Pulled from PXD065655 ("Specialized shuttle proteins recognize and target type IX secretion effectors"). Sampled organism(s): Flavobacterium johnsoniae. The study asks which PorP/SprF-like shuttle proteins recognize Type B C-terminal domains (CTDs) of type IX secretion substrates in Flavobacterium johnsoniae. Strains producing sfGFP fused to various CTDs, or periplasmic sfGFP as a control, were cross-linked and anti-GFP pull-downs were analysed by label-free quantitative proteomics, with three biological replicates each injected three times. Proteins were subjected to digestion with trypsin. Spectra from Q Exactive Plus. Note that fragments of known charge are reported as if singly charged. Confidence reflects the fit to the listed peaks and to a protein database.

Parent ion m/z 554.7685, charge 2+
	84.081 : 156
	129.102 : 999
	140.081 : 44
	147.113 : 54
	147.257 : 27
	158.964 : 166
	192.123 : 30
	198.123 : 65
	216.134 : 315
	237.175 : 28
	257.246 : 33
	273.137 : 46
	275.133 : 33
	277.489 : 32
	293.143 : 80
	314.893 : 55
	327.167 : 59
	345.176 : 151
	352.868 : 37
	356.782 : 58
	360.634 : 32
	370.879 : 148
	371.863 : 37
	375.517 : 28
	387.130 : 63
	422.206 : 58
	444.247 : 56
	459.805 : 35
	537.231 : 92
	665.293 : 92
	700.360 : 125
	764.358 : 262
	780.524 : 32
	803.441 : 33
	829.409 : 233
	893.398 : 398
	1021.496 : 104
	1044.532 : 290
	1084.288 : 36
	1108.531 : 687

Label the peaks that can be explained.
147.113  y1 +K
422.206  y3 +M[Oxidation]Q
537.231  y4 +D
665.293  y5 +Q
764.358  y6 +V
893.398  y7 +E
1021.496  y8 +K
216.134  b2 +SK
345.176  b3 +E
444.247  b4 +V
129.102  y1-H2O
700.360  y6-CH4SO
829.409  y7-CH4SO
198.123  b2-H2O
327.167  b3-H2O
1108.531  parent
84.081  imm K-NH3

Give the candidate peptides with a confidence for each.
SKEVQDM[Oxidation]QK
ID confidence: 99%